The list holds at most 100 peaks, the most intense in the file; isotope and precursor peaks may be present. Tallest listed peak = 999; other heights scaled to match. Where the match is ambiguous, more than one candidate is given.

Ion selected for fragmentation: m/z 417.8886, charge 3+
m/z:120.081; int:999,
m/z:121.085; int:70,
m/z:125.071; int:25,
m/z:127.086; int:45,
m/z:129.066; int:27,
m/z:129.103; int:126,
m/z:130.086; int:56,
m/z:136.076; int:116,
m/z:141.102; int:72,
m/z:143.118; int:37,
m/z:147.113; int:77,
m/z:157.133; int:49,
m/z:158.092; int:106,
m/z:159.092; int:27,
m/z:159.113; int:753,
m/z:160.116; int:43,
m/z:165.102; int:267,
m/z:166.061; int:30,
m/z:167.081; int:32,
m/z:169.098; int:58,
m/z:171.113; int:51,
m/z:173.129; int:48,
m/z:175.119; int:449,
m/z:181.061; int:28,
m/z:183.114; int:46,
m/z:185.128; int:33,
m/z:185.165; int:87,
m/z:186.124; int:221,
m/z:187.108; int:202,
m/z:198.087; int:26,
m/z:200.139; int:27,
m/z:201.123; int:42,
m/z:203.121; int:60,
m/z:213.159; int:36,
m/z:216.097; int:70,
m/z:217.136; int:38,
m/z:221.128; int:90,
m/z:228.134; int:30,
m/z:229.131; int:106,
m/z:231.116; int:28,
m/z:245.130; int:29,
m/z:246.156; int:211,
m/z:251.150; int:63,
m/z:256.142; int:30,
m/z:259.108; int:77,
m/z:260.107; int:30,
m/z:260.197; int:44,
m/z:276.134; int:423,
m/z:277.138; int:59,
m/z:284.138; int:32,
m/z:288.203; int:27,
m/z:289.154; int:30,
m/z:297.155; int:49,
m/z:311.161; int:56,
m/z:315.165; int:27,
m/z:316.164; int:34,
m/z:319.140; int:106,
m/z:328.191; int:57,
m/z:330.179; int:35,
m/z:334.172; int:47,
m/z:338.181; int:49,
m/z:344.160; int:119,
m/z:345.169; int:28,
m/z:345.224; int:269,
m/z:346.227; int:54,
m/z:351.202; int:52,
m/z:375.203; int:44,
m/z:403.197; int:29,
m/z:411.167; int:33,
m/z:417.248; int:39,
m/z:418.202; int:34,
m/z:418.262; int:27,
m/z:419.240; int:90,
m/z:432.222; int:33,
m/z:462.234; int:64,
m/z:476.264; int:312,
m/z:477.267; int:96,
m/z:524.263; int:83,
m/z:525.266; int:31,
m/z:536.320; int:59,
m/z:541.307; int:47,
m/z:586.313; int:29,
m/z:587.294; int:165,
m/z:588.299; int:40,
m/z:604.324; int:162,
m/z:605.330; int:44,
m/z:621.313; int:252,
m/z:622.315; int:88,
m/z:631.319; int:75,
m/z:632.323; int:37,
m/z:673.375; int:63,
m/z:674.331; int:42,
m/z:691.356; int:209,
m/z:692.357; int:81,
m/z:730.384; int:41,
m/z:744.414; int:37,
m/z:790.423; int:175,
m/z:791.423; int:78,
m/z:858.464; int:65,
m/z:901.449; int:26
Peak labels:
- 120.081: Imm-F
- 121.085: Imm-F isotope
- 143.118: internal VA-CO
- 158.092: y1-NH3
- 159.113: a2
- 160.116: a2 isotope
- 169.098: b2-H2O
- 171.113: internal VA
- 175.119: y1
- 187.108: b2
- 198.087: internal SQ-H2O
- 200.139: internal QV-CO
- 203.121: internal MV-CO
- 216.097: internal SQ
- 228.134: internal QV
- 229.131: y2-NH3
- 231.116: internal MV
- 246.156: y2
- 260.107: internal QM
- 276.134: internal FQ
- 277.138: internal FQ isotope
- 297.155: internal QVS-H2O
- 315.165: internal QVS
- 316.164: b3-H2O
- 334.172: b3
- 345.224: y3
- 346.227: y3 isotope
- 375.203: internal VFQ
- 462.234: b4
- 476.264: y4
- 477.267: y4 isotope
- 587.294: y5-NH3
- 588.299: y5-NH3 isotope
- 604.324: y5
- 605.330: y5 isotope
- 674.331: y6-NH3
- 691.356: y6
- 692.357: y6 isotope
- 790.423: y7
- 791.423: y7 isotope
- 901.449: y8-NH3
Best match: SVFQVSQMVAR (0.99)
Modified residues: none
Elemental formula: C54H90N16O16S
Mass error: -0.1 ppm
Bond coverage: 9 of 10
Protein's organism: Mus musculus
Neutral mass: 1250.644 Da

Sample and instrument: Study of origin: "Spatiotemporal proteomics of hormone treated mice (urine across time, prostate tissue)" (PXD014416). The sample is from Mus musculus. The sample: material: prostate; treatment: untreated; time: 8 weeks. Proteolytic enzyme: trypsin. Spectra were recorded on Q Exactive using HCD fragmentation.